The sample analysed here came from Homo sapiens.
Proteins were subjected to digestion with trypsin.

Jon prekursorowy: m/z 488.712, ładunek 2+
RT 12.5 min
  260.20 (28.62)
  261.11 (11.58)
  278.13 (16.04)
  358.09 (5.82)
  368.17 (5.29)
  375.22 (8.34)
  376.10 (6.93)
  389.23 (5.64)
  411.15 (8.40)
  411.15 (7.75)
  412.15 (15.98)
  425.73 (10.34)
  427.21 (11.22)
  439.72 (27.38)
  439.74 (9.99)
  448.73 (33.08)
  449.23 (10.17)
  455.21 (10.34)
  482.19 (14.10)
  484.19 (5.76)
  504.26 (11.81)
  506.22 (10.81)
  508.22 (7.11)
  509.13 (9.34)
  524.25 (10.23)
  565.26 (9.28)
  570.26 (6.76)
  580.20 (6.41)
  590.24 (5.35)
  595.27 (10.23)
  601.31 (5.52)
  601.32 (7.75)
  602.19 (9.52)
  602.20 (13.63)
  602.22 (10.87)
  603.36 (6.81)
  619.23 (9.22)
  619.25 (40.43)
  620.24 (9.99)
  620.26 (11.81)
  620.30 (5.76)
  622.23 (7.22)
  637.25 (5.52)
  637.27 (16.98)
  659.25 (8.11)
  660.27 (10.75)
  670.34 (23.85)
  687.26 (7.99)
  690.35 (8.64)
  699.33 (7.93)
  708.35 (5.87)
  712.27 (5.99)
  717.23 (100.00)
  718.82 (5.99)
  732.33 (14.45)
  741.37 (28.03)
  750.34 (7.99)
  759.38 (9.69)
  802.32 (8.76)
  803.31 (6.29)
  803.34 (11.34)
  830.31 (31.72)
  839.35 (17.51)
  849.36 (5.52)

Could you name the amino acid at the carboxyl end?
It is lysine (K).

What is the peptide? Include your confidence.
HAS[+79.9663]PEDIK
Match probability: 0.99

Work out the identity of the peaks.
b6+: 717.23
b6-H3PO4+: 619.25
b7+: 830.31
y2+: 260.20
y7-H3PO4+: 741.37
p-H3PO4++: 439.72
y6-H3PO4+: 670.34
y7+: 839.35
b3-H3PO4+: 278.13
b7-H3PO4+: 732.33
y4+: 504.26
b5+: 602.19
y3+: 375.22
y5+: 601.32
b3+: 376.10
b3-H2O+: 358.09

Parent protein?
DnaJ homolog subfamily B member 6 (DNAJB6, O75190), residues 13 to 20.

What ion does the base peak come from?
The peak at m/z 717.23 belongs to b6+, i.e. the first 6 residues (HASPED), charge 1+.

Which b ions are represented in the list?
b3, b5, b6 and b7.